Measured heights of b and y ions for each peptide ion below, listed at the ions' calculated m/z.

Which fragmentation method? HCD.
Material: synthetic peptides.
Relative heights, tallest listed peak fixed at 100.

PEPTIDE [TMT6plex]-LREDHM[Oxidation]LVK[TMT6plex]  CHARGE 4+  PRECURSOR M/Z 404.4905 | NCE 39
250.181|1 <b(2) 2+>
294.166|11 <b(5) 3+>
314.703|2 <b(3) 2+>
343.178|4 <b(6) 3+>
372.216|100 <b(4) 2+>
376.276|54 <y(1)>
440.746|60 <b(5) 2+>
475.344|26 <y(2)>
514.263|7 <b(6) 2+>
588.428|4 <y(3)>
743.425|3 <b(4)>

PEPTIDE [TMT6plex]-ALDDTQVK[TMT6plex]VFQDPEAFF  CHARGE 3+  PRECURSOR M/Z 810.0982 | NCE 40
166.086|18 <y(1)>
301.207|20 <b(1)>
313.155|22 <y(2)>
414.291|14 <b(2)>
529.318|33 <b(3)>
610.287|4 <y(5)>
644.345|45 <b(4)>
665.393|100 <b(8) 2+>
714.927|55 <b(9) 2+>
745.393|16 <b(5)>
788.461|31 <b(10) 2+>
852.490|20 <b(11) 2+>
873.452|31 <b(6)>
910.004|82 <b(12) 2+>
958.530|2 <b(13) 2+>
972.520|16 <b(7)>
1023.051|10 <b(14) 2+>
1058.570|4 <b(15) 2+>
1329.778|2 <b(8)>

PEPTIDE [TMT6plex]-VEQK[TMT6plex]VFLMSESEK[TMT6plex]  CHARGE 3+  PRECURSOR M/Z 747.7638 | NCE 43
329.239|75 <b(1)>
376.276|100 <y(1)>
472.302|89 <b(4) 2+>
505.318|26 <y(2)>
521.837|82 <b(5) 2+>
586.340|31 <b(3)>
592.350|51 <y(3)>
595.371|86 <b(6) 2+>
651.913|35 <b(7) 2+>
717.433|10 <b(8) 2+>
721.393|16 <y(4)>
760.949|7 <b(9) 2+>
808.425|37 <y(5)>
825.470|5 <b(10) 2+>
828.476|4 <y(10) 2+>
868.987|3 <b(11) 2+>
892.505|3 <y(11) 2+>
939.465|29 <y(6)>
943.598|10 <b(4)>
957.026|4 <y(12) 2+>
1052.550|13 <y(7)>
1189.734|5 <b(6)>
1199.618|11 <y(8)>
1298.686|6 <y(9)>
1302.819|3 <b(7)>

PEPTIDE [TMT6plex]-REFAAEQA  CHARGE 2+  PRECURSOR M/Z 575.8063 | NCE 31
218.114|14 <y(2)>
347.156|2 <y(3)>
367.213|7 <b(4) 2+>
386.271|4 <b(1)>
402.732|13 <b(5) 2+>
467.253|73 <b(6) 2+>
515.314|4 <b(2)>
531.282|100 <b(7) 2+>
733.419|4 <b(4)>
804.457|9 <b(5)>
933.499|23 <b(6)>

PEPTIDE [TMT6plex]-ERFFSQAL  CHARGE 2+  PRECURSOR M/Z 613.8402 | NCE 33
132.102|21 <y(1)>
203.139|23 <y(2)>
331.198|3 <y(3)>
359.213|9 <b(1)>
405.229|7 <b(4) 2+>
418.230|4 <y(4)>
448.745|22 <b(5) 2+>
512.774|100 <b(6) 2+>
515.314|5 <b(2)>
548.293|84 <b(7) 2+>
662.382|3 <b(3)>
809.451|5 <b(4)>
868.468|9 <y(7)>
896.483|7 <b(5)>
1024.541|16 <b(6)>
1095.578|5 <b(7)>

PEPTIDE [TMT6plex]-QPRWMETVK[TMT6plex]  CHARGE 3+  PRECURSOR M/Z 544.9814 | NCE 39
238.176|2 <y(2) 2+>
306.195|47 <b(3) 2+>
358.229|85 <b(1)>
376.276|100 <y(1)>
399.235|6 <b(4) 2+>
455.282|3 <b(2)>
464.755|7 <b(5) 2+>
475.344|42 <y(2)>
529.276|24 <b(6) 2+>
576.392|51 <y(3)>
579.800|14 <b(7) 2+>
589.831|2 <y(7) 2+>
611.383|3 <b(3)>
629.334|6 <b(8) 2+>
638.358|49 <y(8) 2+>
705.434|28 <y(4)>
836.475|12 <y(5)>
1022.554|7 <y(6)>
1057.545|3 <b(6)>
1158.593|3 <b(7)>
1257.661|3 <b(8)>

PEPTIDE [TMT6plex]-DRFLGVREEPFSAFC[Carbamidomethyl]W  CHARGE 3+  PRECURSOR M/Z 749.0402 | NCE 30
205.097|30 <y(1)>
251.153|1 <b(2) 2+>
345.197|3 <b(1)>
365.128|62 <y(2)>
501.298|1 <b(2)>
512.196|5 <y(3)>
537.325|4 <b(7) 2+>
601.846|7 <b(8) 2+>
666.367|20 <b(9) 2+>
788.428|8 <b(11) 2+>
831.944|14 <b(12) 2+>
867.462|68 <b(13) 2+>
914.387|3 <y(7)>
940.996|100 <b(14) 2+>
950.962|2 <y(15) 2+>
1021.012|16 <b(15) 2+>

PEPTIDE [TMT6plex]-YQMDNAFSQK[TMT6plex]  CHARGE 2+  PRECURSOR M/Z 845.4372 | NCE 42
376.276|53 <y(1)>
393.234|100 <b(1)>
504.334|22 <y(2)>
521.292|49 <b(2)>
591.366|26 <y(3)>
652.333|9 <b(3)>
738.435|9 <y(4)>
767.360|45 <b(4)>
809.472|9 <y(5)>
881.402|29 <b(5)>
923.515|6 <y(6)>
952.440|14 <b(6)>
1099.508|6 <b(7)>

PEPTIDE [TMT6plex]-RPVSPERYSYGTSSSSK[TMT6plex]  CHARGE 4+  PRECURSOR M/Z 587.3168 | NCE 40
193.639|8 <b(1) 2+>
232.158|5 <y(2) 2+>
275.674|3 <y(3) 2+>
291.700|3 <b(3) 2+>
335.216|8 <b(4) 2+>
351.212|6 <b(7) 3+>
376.276|60 <y(1)>
386.271|19 <b(1)>
434.577|4 <b(9) 3+>
448.264|10 <b(6) 2+>
463.308|100 <y(2)>
488.931|3 <b(10) 3+>
507.939|11 <b(11) 3+>
526.314|6 <b(7) 2+>
541.621|9 <b(12) 3+>
550.340|82 <y(3)>
570.632|12 <b(13) 3+>
599.642|5 <b(14) 3+>
607.846|4 <b(8) 2+>
628.653|2 <b(15) 3+>
637.372|54 <y(4)>
651.362|3 <b(9) 2+>
724.404|40 <y(5)>
732.893|5 <b(10) 2+>
761.404|14 <b(11) 2+>
811.928|8 <b(12) 2+>
825.452|7 <y(6)>
839.418|8 <y(13) 2+>
855.444|9 <b(13) 2+>
882.473|9 <y(7)>
882.934|6 <y(14) 2+>
895.520|4 <b(6)>
898.960|6 <b(14) 2+>
942.476|3 <b(15) 2+>
980.994|7 <y(16) 2+>
985.992|4 <b(16) 2+>
1045.536|3 <y(8)>

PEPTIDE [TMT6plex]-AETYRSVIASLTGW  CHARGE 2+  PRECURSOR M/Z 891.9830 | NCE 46
205.097|100 <y(1)>
262.119|79 <y(2)>
301.207|58 <b(1)>
363.166|8 <y(3)>
430.250|91 <b(2)>
518.785|32 <b(7) 2+>
531.298|85 <b(3)>
575.327|30 <b(8) 2+>
610.845|23 <b(9) 2+>
654.361|22 <b(10) 2+>
694.361|39 <b(4)>
710.904|2 <b(11) 2+>
850.462|15 <b(5)>
937.494|6 <b(6)>
1036.562|8 <b(7)>
1089.605|2 <y(10)>
1149.646|4 <b(8)>
1220.684|5 <b(9)>
1252.668|2 <y(11)>
1307.716|3 <b(10)>

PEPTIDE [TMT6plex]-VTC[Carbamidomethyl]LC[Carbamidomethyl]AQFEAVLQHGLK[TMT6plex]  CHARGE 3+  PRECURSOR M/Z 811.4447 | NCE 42
329.239|17 <b(1)>
342.224|24 <y(4) 2+>
376.276|50 <y(1)>
430.286|11 <b(2)>
462.795|2 <y(6) 2+>
489.360|24 <y(2)>
512.329|1 <y(7) 2+>
546.381|100 <y(3)>
590.317|38 <b(3)>
683.440|49 <y(4)>
703.401|44 <b(4)>
811.499|12 <y(5)>
863.432|41 <b(5)>
924.583|11 <y(6)>
934.469|25 <b(6)>
1023.651|3 <y(7)>
1062.527|33 <b(7)>
1094.688|2 <y(8)>
1209.596|6 <b(8)>
1223.731|1 <y(9)>
1338.638|7 <b(9)>
1409.675|5 <b(10)>

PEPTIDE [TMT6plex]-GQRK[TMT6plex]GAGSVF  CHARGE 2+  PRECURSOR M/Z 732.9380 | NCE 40
166.086|8 <y(1)>
287.192|15 <b(1)>
415.250|17 <b(2)>
493.319|17 <b(5) 2+>
528.838|24 <b(6) 2+>
557.348|33 <b(7) 2+>
571.351|40 <b(3)>
600.864|100 <b(8) 2+>
650.398|51 <b(9) 2+>
894.525|22 <y(7)>
1050.626|7 <y(8)>

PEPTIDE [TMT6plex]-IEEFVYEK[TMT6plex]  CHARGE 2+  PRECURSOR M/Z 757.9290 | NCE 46
343.254|61 <b(1)>
376.276|38 <y(1)>
472.297|72 <b(2)>
505.318|18 <y(2)>
601.339|100 <b(3)>
668.382|21 <y(3)>
748.408|43 <b(4)>
767.450|6 <y(4)>
847.476|12 <b(5)>
914.518|2 <y(5)>
1010.540|2 <b(6)>
1043.561|1 <y(6)>